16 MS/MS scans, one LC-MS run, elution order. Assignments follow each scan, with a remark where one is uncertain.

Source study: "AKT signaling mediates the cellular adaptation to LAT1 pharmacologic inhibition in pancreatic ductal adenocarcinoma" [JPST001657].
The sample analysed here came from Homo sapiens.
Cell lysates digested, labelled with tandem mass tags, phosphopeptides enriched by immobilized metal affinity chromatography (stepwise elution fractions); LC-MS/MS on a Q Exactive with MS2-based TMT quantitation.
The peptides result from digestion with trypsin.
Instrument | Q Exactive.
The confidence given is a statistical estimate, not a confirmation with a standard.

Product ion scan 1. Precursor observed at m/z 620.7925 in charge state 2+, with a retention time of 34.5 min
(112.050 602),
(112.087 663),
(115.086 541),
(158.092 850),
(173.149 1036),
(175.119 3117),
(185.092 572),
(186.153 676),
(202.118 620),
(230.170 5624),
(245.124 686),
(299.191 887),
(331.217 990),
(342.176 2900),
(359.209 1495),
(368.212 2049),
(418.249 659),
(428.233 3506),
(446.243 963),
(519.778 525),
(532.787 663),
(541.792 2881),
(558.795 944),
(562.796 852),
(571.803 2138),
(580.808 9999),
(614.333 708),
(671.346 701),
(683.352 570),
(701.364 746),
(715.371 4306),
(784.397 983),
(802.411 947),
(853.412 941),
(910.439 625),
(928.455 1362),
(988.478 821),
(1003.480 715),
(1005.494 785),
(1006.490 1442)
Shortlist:
  [TMT6plex]-ES[Phospho]TENVPR (60%)
  [TMT6plex]-EST[Phospho]ENVPR (15%)
  something unlisted (25%)
The peaks do not settle the modification site.
Measured neutral mass: 1239.570 Da
Ion assignments (first sequence):
  112.09 imm R-NH3
  158.09 y1-NH3
  175.12 y1
  230.17 whole tag
  331.22 a1
  359.21 b1
  428.23 b2-H3PO4
  571.80 precursor-H3PO4 2+
  614.33 y5
  715.37 y6
  784.40 y7-H3PO4

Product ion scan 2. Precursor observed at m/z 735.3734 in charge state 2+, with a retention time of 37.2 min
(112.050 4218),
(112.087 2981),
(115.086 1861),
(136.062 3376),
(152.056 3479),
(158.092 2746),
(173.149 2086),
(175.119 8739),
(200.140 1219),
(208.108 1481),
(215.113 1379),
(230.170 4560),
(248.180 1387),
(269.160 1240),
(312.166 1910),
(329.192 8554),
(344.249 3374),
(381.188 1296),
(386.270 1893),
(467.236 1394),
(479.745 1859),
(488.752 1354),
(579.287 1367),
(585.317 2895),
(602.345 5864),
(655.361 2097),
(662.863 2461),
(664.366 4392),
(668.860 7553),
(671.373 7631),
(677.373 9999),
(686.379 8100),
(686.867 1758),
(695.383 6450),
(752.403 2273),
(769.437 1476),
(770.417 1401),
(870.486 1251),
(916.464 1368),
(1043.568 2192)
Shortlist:
  [TMT6plex]-RTDALTSS[Phospho]PGR (75%)
  [TMT6plex]-RTDALTS[Phospho]SPGR (10%)
  something unlisted (15%)
The peaks do not settle the modification site.
Measured neutral mass: 1468.732 Da
Ion assignments (first sequence):
  112.09 imm R-NH3
  158.09 y1-NH3
  175.12 y1
  215.11 y2-NH3
  230.17 whole tag
  312.17 y3-NH3
  329.19 y3
  386.27 b1
  585.32 b3-NH3
  602.35 b3
  655.36 b4-H2O
  686.38 precursor-H3PO4 2+
  769.44 b5-NH3
  770.42 y8-H3PO4
  870.49 b6-NH3
  1043.57 b8-H3PO4

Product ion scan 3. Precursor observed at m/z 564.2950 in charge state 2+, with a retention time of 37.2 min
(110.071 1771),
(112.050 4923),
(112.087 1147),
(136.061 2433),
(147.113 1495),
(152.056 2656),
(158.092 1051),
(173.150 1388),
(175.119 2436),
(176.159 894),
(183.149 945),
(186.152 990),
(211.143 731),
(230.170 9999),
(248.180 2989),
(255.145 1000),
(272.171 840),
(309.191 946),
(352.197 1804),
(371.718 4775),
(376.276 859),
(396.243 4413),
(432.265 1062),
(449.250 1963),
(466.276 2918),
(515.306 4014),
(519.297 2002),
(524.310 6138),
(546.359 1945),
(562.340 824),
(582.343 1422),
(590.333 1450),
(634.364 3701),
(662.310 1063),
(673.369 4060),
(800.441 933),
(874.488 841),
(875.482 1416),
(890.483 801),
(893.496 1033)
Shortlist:
  [TMT6plex]-T[Phospho]PGPPPPR (55%)
  something unlisted (45%)
Measured neutral mass: 1126.575 Da
Ion assignments:
  112.09 imm R-NH3
  158.09 y1-NH3
  175.12 y1
  230.17 whole tag
  255.15 y2-NH3
  272.17 y2
  352.20 y3-NH3
  449.25 y4-NH3
  466.28 y4
  515.31 precursor-H3PO4 2+
  662.31 b4

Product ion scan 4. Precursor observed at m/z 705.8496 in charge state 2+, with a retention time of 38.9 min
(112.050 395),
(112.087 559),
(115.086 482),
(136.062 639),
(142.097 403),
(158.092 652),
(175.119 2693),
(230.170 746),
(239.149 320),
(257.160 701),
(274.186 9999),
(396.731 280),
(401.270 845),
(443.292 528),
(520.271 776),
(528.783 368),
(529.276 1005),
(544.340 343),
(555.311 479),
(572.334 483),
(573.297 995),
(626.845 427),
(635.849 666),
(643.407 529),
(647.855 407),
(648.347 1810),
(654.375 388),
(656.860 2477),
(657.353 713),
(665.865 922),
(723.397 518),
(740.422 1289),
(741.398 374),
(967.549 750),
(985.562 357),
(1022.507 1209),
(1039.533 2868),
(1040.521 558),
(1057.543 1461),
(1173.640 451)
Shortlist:
  [TMT6plex]-GREVS[Phospho]PSDVR (99%)
Formula: C52[13C]4H97N17[15N]O22P
Measured neutral mass: 1409.685 Da
Ion assignments:
  112.09 imm R-NH3
  158.09 y1-NH3
  175.12 y1
  230.17 whole tag
  257.16 y2-NH3
  274.19 y2
  443.29 b2
  520.27 b8-H3PO4 2+
  544.34 a3
  555.31 b3-NH3
  572.33 b3
  573.30 y5
  654.38 b4-NH3
  656.86 precursor-H3PO4 2+
  740.42 b5-H3PO4
  1039.53 b8-H3PO4

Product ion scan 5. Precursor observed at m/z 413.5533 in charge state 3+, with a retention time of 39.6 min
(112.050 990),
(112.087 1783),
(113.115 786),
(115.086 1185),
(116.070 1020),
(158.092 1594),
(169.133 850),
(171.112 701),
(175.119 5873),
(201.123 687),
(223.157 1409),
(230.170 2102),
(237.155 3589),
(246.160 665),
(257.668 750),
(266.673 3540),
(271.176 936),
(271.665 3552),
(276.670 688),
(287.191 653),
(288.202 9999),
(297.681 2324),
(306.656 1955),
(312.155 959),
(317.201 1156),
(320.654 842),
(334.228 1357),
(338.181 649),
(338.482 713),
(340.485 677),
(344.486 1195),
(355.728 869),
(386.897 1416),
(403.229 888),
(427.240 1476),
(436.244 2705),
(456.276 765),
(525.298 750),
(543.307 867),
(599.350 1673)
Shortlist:
  [TMT6plex]-SRS[Phospho]PVDLR (99%)
Formula: C46[13C]4H89N15[15N]O18P
Measured neutral mass: 1237.638 Da
Ion assignments:
  112.09 imm R-NH3
  158.09 y1-NH3
  175.12 y1
  230.17 whole tag
  237.16 b2 2+
  271.18 y2-NH3
  271.67 b3-H3PO4 2+
  288.20 y2
  312.16 PVD internal
  317.20 b1
  320.65 b3 2+
  403.23 y3
  427.24 b6-H3PO4 2+
  456.28 b2-NH3
  599.35 y5

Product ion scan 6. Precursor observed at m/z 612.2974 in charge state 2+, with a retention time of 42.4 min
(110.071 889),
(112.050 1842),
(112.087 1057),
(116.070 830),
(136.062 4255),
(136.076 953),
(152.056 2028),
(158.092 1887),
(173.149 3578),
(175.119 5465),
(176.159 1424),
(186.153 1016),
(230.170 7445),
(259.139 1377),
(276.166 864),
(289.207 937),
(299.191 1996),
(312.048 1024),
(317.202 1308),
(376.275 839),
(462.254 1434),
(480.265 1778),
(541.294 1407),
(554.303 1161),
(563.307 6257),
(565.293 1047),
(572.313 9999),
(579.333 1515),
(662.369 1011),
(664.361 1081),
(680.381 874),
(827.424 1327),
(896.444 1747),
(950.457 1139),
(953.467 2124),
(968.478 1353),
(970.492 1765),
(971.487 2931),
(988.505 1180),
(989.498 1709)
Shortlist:
  [TMT6plex]-SYVTTS[Phospho]TR (40%)
  [TMT6plex]-S[Phospho]YVTTSTR (30%)
  [TMT6plex]-SYVTT[Phospho]STR (25%)
The peaks do not settle the modification site.
Measured neutral mass: 1222.580 Da
Ion assignments (first sequence):
  112.09 imm R-NH3
  136.08 imm Y
  158.09 y1-NH3
  175.12 y1
  230.17 whole tag
  259.14 y2-NH3
  276.17 y2
  289.21 a1
  317.20 b1
  462.25 b2-H2O
  480.27 b2
  563.31 precursor-H3PO4 2+
  579.33 b3
  662.37 b4-H2O
  680.38 b4

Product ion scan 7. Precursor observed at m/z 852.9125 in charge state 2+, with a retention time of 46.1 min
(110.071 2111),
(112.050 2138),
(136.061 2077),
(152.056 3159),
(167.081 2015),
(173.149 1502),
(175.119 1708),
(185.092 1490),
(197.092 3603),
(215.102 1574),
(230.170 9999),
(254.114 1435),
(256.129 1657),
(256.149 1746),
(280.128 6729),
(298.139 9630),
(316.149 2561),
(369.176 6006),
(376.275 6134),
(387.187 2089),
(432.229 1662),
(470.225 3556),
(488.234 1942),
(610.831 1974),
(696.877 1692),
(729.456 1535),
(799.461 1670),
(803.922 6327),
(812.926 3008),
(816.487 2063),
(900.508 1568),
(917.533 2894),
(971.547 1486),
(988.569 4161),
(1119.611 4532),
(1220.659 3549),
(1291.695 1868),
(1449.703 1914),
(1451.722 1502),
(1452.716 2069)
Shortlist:
  [Acetyl]-ATTATMATSGS[Phospho]ARK[TMT6plex] (90%)
  [Acetyl]-ATTATMATS[Phospho]GSARK[TMT6plex] (5%)
The peaks do not settle the modification site.
Formula: C63[13C]4H119N19[15N]O27PS
Measured neutral mass: 1703.810 Da
Ion assignments (first sequence):
  197.09 b2-H2O
  215.10 b2
  230.17 whole tag
  298.14 b3-H2O
  316.15 b3
  369.18 b4-H2O
  376.28 y1
  387.19 b4
  470.23 b5-H2O
  488.23 b5
  610.83 y10-H3PO4 2+
  696.88 y12-H3PO4 2+
  729.46 y5-H3PO4
  803.92 precursor-H3PO4 2+
  816.49 y6-H3PO4
  917.53 y7-H3PO4
  988.57 y8-H3PO4
  1119.61 y9-H3PO4
  1220.66 y10-H3PO4
  1291.70 y11-H3PO4

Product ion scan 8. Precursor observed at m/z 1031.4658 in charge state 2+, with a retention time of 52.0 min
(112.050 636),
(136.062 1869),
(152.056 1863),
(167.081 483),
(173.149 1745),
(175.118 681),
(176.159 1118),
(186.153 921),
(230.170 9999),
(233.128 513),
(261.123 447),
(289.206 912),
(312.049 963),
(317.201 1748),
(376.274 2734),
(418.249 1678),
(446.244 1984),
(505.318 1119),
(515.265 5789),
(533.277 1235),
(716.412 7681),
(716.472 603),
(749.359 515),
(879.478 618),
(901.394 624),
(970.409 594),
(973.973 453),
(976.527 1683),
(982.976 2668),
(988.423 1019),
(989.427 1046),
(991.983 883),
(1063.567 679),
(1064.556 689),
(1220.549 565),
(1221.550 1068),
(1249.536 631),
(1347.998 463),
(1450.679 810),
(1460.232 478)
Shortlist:
  [TMT6plex]-SES[Phospho]PC[Carbamidomethyl]ESPYPNEK[TMT6plex] (85%)
  [TMT6plex]-SESPC[Carbamidomethyl]ES[Phospho]PYPNEK[TMT6plex] (15%)
The peaks do not settle the modification site.
Formula: C79[13C]8H135N18[15N]2O33PS
Measured neutral mass: 2060.917 Da
Ion assignments (first sequence):
  230.17 whole tag
  233.13 PY-CO internal
  261.12 PY internal
  289.21 a1
  317.20 b1
  376.27 y1
  418.25 a2
  446.24 b2
  505.32 y2
  515.27 b3-H3PO4
  716.41 y4
  879.48 y5
  901.39 b6-H3PO4
  976.53 y6
  988.42 b7-H3PO4
  989.43 b7-H3PO4 M+1
  1063.57 y7

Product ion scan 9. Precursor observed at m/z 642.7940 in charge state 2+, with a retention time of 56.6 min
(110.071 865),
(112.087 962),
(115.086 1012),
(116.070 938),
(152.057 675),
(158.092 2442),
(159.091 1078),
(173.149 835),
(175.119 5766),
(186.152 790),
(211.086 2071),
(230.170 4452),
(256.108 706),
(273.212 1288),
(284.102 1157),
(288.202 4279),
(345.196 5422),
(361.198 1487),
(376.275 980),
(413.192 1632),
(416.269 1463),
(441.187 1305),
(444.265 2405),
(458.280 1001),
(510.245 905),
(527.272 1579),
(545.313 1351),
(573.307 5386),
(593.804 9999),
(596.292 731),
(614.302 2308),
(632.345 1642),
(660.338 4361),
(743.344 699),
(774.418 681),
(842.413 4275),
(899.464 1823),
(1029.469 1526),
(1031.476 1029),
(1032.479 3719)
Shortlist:
  [TMT6plex]-DVESPS[Phospho]WR (99%)
Formula: C50[13C]4H83N13[15N]O20P
Measured neutral mass: 1283.573 Da
Ion assignments:
  112.09 imm R-NH3
  158.09 y1-NH3
  159.09 imm W
  175.12 y1
  230.17 whole tag
  345.20 b1
  361.20 y2
  416.27 a2
  444.27 b2
  527.27 y4-H3PO4
  545.31 a3
  573.31 b3
  593.80 precursor-H3PO4 2+
  614.30 y5-H3PO4
  632.35 a4
  660.34 b4
  743.34 y6-H3PO4
  842.41 y7-H3PO4

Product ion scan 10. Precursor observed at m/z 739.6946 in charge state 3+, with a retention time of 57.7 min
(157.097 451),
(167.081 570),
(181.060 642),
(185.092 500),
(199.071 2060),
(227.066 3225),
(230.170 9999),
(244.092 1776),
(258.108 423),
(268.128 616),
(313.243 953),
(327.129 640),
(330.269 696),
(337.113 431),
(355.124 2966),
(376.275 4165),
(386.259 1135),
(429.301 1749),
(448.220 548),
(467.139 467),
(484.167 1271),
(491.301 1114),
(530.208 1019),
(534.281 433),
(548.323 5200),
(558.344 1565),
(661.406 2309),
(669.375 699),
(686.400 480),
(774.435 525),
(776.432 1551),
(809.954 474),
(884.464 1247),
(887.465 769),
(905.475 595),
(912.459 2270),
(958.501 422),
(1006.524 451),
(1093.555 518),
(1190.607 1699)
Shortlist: unidentified
Measured neutral mass: 2216.062 Da

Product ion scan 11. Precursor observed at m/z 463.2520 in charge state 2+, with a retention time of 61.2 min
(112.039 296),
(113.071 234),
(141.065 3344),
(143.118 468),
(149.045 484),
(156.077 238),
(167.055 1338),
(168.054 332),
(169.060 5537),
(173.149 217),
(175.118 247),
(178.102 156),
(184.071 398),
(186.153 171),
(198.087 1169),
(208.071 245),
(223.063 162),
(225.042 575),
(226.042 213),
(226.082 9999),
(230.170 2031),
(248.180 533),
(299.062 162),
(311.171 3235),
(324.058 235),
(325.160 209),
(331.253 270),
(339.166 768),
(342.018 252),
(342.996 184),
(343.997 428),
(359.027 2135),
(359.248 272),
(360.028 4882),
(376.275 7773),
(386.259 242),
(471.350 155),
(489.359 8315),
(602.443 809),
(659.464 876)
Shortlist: unknown
Measured neutral mass: 924.489 Da

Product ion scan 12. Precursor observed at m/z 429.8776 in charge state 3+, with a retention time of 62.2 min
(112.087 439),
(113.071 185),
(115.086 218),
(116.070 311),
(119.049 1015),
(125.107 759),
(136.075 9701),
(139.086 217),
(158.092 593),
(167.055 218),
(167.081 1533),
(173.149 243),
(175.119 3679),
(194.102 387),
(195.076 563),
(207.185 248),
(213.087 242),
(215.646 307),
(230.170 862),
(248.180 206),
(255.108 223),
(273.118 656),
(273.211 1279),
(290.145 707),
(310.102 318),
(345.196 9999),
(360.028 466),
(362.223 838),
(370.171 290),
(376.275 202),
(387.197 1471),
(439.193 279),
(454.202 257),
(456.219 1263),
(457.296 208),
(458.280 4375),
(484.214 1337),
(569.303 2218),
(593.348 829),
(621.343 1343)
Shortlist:
  [TMT6plex]-DIYLS[Phospho]PDR (99%)
Formula: C51[13C]4H88N12[15N]O20P
Measured neutral mass: 1286.611 Da
Ion assignments:
  112.09 imm R-NH3
  136.08 imm Y
  158.09 y1-NH3
  175.12 y1
  194.10 y3 2+
  213.09 PD internal
  230.17 whole tag
  273.12 y2-NH3
  290.15 y2
  345.20 b1
  370.17 y3-NH3
  387.20 y3
  456.22 y4-H3PO4
  458.28 b2
  569.30 y5-H3PO4
  593.35 a3
  621.34 b3

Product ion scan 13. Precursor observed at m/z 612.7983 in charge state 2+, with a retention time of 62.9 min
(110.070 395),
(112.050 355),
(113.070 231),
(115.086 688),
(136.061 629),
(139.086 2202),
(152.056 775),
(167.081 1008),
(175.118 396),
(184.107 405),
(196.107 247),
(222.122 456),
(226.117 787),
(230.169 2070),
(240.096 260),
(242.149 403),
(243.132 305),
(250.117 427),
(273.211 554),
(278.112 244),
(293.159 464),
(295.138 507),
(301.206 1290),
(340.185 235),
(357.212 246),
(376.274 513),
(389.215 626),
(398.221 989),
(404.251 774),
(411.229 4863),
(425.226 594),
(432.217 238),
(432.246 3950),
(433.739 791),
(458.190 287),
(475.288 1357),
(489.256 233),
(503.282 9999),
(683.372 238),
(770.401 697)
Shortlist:
  [TMT6plex]-AMAPTS[Phospho]PQI (90%)
  [TMT6plex]-AMAPT[Phospho]SPQI (10%)
The peaks do not settle the modification site.
Formula: C47[13C]4H87N11[15N]O18PS
Measured neutral mass: 1223.582 Da
Ion assignments (first sequence):
  226.12 PQ internal
  230.17 whole tag
  242.15 y2-H2O
  243.13 y2-NH3
  273.21 a1
  301.21 b1
  340.19 y3-NH3
  357.21 y3
  404.25 a2
  432.25 b2
  475.29 a3
  503.28 b3
  683.37 b5-H2O
  770.40 b6-H3PO4

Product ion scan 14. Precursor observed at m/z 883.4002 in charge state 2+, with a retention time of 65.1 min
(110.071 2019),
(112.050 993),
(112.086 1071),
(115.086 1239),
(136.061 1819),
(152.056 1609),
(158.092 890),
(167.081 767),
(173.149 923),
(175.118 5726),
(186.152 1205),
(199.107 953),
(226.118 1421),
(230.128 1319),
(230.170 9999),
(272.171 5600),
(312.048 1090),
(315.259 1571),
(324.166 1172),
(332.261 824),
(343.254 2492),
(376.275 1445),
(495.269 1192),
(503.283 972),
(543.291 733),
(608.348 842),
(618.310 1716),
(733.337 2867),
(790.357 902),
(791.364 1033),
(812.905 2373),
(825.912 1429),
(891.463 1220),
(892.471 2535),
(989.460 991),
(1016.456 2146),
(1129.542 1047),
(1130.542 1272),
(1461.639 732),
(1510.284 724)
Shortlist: no confident match
Measured neutral mass: 1764.786 Da

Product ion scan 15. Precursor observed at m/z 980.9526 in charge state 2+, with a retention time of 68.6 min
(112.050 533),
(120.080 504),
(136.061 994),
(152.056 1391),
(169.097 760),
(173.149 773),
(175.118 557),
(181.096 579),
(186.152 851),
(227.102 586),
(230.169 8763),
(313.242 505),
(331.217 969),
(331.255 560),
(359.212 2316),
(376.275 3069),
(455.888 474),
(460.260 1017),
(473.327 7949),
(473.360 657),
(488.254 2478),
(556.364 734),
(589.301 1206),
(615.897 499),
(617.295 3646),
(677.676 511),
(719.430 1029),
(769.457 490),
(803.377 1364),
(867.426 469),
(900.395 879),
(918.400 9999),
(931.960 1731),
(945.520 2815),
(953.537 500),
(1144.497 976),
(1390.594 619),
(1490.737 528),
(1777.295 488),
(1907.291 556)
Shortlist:
  [TMT6plex]-EEEWDPEYT[Phospho]PK[TMT6plex] (99%)
Formula: C80[13C]8H128N15[15N]2O31P
Measured neutral mass: 1959.891 Da
Ion assignments:
  227.10 PE internal
  230.17 whole tag
  331.22 a1
  359.21 b1
  376.28 y1
  460.26 a2
  473.33 y2
  488.25 b2
  556.36 y3-H3PO4
  589.30 a3
  617.30 b3
  719.43 y4-H3PO4
  803.38 b4
  900.40 b5-H2O
  918.40 b5
  931.96 precursor-H3PO4 2+
  945.52 y6-H3PO4
  1144.50 b7
  1390.59 b9-H3PO4

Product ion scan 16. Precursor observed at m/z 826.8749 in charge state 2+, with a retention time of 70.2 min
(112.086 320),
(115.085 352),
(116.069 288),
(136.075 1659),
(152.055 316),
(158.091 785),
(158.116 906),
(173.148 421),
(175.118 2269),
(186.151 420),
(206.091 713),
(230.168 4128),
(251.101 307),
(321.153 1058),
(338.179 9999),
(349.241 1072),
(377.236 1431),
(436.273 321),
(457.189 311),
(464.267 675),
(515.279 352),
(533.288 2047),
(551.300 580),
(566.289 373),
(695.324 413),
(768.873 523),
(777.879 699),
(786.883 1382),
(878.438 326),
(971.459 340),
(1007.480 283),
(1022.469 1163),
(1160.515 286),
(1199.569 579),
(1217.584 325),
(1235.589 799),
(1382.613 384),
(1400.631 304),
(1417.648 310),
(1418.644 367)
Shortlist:
  [TMT6plex]-FSS[Phospho]PTEELDYR (95%)
Formula: C67[13C]4H107N15[15N]O27P
Measured neutral mass: 1651.735 Da
Ion assignments:
  112.09 imm R-NH3
  136.08 imm Y
  158.09 y1-NH3
  175.12 y1
  230.17 whole tag
  321.15 y2-NH3
  338.18 y2
  349.24 a1
  377.24 b1
  436.27 a2
  457.19 PTEE internal
  464.27 b2
  533.29 b3-H3PO4
  566.29 y4
  695.32 y5
  777.88 precursor-H3PO4 2+
  1022.47 y8
  1217.58 b9-H3PO4